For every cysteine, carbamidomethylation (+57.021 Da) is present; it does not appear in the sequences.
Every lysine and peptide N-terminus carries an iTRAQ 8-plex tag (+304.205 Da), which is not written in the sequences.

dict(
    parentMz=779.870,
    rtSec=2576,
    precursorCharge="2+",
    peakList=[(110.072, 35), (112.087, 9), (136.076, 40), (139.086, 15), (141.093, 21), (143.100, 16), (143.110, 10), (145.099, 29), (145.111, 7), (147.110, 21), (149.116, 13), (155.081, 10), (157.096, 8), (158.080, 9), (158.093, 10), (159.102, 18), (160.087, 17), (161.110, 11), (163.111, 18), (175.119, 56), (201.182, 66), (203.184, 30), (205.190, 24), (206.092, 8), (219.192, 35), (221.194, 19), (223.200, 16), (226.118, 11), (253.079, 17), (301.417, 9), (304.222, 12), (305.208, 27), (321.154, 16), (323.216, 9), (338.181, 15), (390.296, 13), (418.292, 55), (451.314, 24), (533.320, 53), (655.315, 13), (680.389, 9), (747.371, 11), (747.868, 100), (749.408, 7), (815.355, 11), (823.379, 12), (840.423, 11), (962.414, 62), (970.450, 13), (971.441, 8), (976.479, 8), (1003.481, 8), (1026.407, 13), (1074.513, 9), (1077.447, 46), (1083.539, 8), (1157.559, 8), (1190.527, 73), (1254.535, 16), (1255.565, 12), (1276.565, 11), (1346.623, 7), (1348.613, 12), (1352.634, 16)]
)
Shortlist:
  LDFCYAM(+15.99)YR - 0.99
Modifications: oxidation on M7 | Explained intensity: 41% | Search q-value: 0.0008 | Residues whose order the peaks leave open: none
Peak annotations: y1 +R at 175.119, y2 +Y at 338.181, y7 at 1026.407, b1 +L at 418.292, b2 +D at 533.320, b3 +F at 680.389, b4 +C at 840.423, b5 +Y at 1003.481, b6 +A at 1074.513, y1-NH3 at 158.093, y2-NH3 at 321.154, y5-CH4SO at 655.315, y7-CH4SO at 962.414, y8-CH4SO at 1077.447, b7-CH4SO at 1157.559, a1 at 390.296, parent-CH4SO^2+ at 747.868, imm. R-NH3 at 112.087, imm. Y at 136.076

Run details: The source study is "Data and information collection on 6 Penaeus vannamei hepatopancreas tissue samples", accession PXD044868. Sample from Penaeus vannamei. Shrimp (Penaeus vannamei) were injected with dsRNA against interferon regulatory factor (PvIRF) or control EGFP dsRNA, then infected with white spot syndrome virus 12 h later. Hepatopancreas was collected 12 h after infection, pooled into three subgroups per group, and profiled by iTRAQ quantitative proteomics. Sample details: material: hepatopancreas; treatment: white spot syndrome virus infection; time: 12 h post infection. The proteins were cleaved with trypsin. Source instrument: Q Exactive HF.